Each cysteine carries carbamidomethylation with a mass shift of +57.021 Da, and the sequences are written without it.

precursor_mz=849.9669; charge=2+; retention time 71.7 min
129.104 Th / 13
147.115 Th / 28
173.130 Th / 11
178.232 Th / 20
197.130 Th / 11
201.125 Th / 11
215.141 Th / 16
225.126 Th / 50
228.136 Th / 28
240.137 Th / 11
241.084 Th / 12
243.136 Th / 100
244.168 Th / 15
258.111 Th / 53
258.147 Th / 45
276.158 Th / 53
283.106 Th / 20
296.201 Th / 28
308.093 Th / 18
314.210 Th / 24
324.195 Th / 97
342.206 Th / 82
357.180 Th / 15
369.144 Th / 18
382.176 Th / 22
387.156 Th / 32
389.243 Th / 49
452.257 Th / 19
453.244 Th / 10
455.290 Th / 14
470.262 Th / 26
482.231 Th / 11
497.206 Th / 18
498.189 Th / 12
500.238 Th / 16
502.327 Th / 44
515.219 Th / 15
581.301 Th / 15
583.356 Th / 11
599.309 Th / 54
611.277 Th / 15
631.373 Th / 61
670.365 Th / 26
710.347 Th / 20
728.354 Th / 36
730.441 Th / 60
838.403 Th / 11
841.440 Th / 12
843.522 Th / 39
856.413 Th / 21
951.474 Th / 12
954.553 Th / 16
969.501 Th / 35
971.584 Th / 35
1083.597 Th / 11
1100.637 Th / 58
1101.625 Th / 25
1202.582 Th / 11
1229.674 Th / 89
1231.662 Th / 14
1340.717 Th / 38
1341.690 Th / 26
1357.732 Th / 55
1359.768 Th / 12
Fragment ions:
mz,ion
147.115,y1
276.158,y2
389.243,y3
502.327,y4
631.373,y5
730.441,y6
843.522,y7
971.584,y8
1100.637,y9
1229.674,y10
1357.732,y11
243.136,b2
342.206,b3
470.262,b4
599.309,b5
728.354,b6
856.413,b7
969.501,b8
129.104,y1-H2O
258.147,y2-H2O
954.553,y8-NH3
1083.597,y9-NH3
1340.717,y11-NH3
670.365,y11-H2O(2+)
225.126,b2-H2O
324.195,b3-H2O
452.257,b4-H2O
453.244,b4-NH3
581.301,b5-H2O
710.347,b6-H2O
838.403,b7-H2O
215.141,a2
314.210,a3
173.130,int(TV-CO)
201.125,int(TV)
228.136,int(VQ)
258.111,int(QE)
357.180,int(VQE)
369.144,int(QEE-H2O)
387.156,int(QEE)
455.290,int(IVEL)
500.238,int(EEQI)
515.219,int(QEEQ)
Ranking:
#1 [Formyl]-LTVQEEQIVELIEK [0.75]
#2 LT[Formyl]VQEEQIVELIEK [0.10]
Too few site-determining ions to place the modification firmly.
Observed mass: 1697.919 Da

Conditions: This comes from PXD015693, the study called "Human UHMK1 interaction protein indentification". Source organism: Homo sapiens. The study asks how the kinase UHMK1 enhances transcriptional stimulation of ATF4 by identifying proteins that bind UHMK1. Flag-tagged UHMK1 was expressed in HEK293T cells, with an empty vector as control, and the immunocomplex was pulled down and analysed by tandem mass spectrometry. Recorded for this sample: strain: HEK293T; material: cells; extract: anti-Flag M2 immunoprecipitate, SDS-PAGE gel; method: LCQ Classic ion trap MS/MS. Proteolysis was carried out with trypsin. Fragmentation: HCD.